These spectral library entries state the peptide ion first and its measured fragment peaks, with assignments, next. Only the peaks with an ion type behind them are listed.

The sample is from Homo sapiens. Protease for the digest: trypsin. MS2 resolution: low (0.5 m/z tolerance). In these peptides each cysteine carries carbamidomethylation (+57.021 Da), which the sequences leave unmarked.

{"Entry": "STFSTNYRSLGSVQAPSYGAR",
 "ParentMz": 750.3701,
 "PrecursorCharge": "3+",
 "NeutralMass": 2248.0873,
 "Mz": [609.99,650.35,687.79,721.38,800.41,849.42,850.45,863.57,914.38,957.52,1031.31,1092.67,1157.73],
 "intensity": [12,100,36,60,44,64,37,10,14,47,23,10,13],
 "assignment": ["y17+++","y6","y19+++","y7","b15++","y8","y8 isotope","y16++","y17++","y18++ or b8","y19++","y11","b10"]}
Assignment confidence: 99%